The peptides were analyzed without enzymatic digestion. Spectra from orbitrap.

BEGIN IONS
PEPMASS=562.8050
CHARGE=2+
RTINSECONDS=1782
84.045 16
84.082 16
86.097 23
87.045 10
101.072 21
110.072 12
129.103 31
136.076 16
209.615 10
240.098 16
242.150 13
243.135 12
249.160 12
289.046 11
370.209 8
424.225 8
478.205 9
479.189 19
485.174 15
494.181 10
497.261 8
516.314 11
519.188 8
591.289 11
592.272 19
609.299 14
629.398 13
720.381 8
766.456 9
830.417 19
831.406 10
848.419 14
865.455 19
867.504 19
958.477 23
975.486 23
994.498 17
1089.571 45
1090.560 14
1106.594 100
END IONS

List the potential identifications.
QETHLKQQL
ID confidence: very high
Other contenders: -

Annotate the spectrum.
516.314 is y(4) | 629.398 is y(5) | 766.456 is y(6) | 867.504 is y(7) | 609.299 is b(5) | 865.455 is b(7) | 497.261 is b(8)²⁺ | 242.150 is y(2)-H2O | 243.135 is y(2)-NH3 | 370.209 is y(3)-H2O | 240.098 is b(2)-H2O | 478.205 is b(4)-H2O | 479.189 is b(4)-NH3 | 591.289 is b(5)-H2O | 592.272 is b(5)-NH3 | 848.419 is b(7)-NH3 | 424.225 is b(7)-H2O²⁺ | 101.072 is a(1) | 84.045 is imm(E-H2O) | 84.082 is imm(K-NH3) | 86.097 is imm(L/I) | 110.072 is imm(H)

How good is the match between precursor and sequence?
Since the calculated m/z is 562.8066, the error works out to -2.8 ppm.

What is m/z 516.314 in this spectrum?
Ion y(4) is the peak at m/z 516.314: the last 4 residues (KQQL), charge 1+.